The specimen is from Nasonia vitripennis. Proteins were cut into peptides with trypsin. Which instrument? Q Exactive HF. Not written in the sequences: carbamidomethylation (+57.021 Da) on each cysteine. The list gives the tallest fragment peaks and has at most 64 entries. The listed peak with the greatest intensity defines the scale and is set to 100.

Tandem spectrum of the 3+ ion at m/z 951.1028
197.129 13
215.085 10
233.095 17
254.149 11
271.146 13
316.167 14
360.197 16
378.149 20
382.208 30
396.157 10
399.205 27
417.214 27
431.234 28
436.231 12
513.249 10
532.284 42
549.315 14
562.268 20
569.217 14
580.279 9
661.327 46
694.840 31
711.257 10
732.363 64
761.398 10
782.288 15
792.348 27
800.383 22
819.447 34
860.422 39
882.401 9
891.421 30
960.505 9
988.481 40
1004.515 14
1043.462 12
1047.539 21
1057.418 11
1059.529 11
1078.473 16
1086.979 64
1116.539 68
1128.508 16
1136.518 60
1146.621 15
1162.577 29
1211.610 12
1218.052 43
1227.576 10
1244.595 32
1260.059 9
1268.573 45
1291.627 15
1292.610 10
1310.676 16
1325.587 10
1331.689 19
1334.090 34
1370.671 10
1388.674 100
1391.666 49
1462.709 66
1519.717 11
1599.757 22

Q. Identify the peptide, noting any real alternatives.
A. AIMTYVSCYYHAFQGAQQAETAANR
Confidence in the match: 99%

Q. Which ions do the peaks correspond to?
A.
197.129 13 ?
215.085 10 int(MT-H2O)
233.095 17 int(MT)
254.149 11 ?
271.146 13 ?
316.167 14 b3
360.197 16 y3
378.149 20 int(MTY-H2O)
382.208 30 ?
396.157 10 int(MTY)
399.205 27 b4-H2O
417.214 27 b4
431.234 28 y4
436.231 12 ?
513.249 10 ?
532.284 42 y5
549.315 14 ?
562.268 20 b5-H2O
569.217 14 ?
580.279 9 b5
661.327 46 y6
694.840 31 ?
711.257 10 ?
732.363 64 y7
761.398 10 ?
782.288 15 ?
792.348 27 ?
800.383 22 y15++
819.447 34 ?
860.422 39 y8
882.401 9 ?
891.421 30 ?
960.505 9 ?
988.481 40 y9
1004.515 14 ?
1043.462 12 y18++
1047.539 21 ?
1057.418 11 ?
1059.529 11 y10
1078.473 16 y19-NH3++
1086.979 64 y19++
1116.539 68 y11
1128.508 16 ?
1136.518 60 y20++
1146.621 15 ?
1162.577 29 ?
1211.610 12 ?
1218.052 43 y21++
1227.576 10 y12-NH3
1244.595 32 y12
1260.059 9 y22-NH3++
1268.573 45 y22++
1291.627 15 ?
1292.610 10 ?
1310.676 16 ?
1325.587 10 y23-NH3++
1331.689 19 ?
1334.090 34 y23++
1370.671 10 ?
1388.674 100 ?
1391.666 49 y13
1462.709 66 y14
1519.717 11 ?
1599.757 22 y15
Another precursor seems to contribute: ANLHIGNVMPVGQMPEGTIVCNLEEK (3+, m/z 950.79): b4 436.231, b5 549.315, b8 819.447, y7 891.421, b10 1047.539, y10 1162.577, y11 1291.627, b13 1331.689, y12 1388.674, y13 1519.717